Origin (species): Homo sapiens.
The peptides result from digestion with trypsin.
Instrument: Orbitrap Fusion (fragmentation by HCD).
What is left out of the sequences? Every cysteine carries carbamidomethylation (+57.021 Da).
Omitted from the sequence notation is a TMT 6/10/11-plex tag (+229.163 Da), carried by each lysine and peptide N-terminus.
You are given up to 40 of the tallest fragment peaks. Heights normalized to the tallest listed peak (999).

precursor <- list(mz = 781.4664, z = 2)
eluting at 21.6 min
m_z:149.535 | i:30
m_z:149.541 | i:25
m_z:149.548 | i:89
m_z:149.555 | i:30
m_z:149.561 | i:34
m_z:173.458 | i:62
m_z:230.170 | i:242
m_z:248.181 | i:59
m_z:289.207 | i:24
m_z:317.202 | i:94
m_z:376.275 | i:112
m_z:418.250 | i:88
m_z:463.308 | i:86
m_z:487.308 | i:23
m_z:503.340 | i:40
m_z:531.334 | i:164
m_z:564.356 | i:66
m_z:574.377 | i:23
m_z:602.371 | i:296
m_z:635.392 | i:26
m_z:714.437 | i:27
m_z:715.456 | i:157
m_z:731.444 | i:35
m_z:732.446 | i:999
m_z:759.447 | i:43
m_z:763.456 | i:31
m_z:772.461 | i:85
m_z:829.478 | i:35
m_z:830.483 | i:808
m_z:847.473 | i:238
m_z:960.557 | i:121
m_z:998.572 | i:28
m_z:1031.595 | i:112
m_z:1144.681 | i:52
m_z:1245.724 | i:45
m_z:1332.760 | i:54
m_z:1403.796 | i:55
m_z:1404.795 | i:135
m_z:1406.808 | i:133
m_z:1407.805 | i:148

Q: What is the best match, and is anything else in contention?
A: STLAIDPATSK
Est. probability: 0.99

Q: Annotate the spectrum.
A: 230.17 whole tag, 289.21 a(1), 317.20 b(1), 376.28 y(1), 418.25 b(2), 463.31 y(2), 503.34 a(3), 531.33 b(3), 564.36 y(3), 574.38 a(4), 602.37 b(4), 635.39 y(4), 714.44 y(5)-H2O, 715.46 b(5), 732.45 y(5), 772.46 prec-H2O²⁺, 830.48 b(6), 847.47 y(6), 960.56 y(7), 998.57 b(8), 1031.60 y(8), 1144.68 y(9), 1245.72 y(10)